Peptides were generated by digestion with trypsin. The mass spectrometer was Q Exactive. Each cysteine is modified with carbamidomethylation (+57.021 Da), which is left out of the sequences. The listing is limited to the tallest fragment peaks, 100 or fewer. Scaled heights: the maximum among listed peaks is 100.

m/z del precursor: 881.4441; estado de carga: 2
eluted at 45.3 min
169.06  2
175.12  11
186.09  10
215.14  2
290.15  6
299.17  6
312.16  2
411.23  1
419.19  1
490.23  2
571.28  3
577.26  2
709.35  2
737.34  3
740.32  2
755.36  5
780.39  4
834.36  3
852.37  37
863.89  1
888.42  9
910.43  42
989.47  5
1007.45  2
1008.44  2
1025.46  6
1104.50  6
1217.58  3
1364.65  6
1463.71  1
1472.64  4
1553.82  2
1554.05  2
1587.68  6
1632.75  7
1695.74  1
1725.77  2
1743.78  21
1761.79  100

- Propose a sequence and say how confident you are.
  GQIVFIDTPGYHASEK, 0.99

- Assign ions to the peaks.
  y5 571.28
y8 888.42
y9 989.47
y10 1104.50
y11 1217.58
y12 1364.65
y13 1463.71
b2 186.09
b3 299.17
y14-NH3++ 780.39
b2-NH3 169.06

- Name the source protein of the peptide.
  GTPase Era (era, A0A0B7GUH5, Treponema phagedenis), residues 51 to 66.

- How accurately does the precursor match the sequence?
  Theoretical m/z 881.4440; mass error +0.2 ppm.

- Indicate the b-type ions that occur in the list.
  b2 and b3.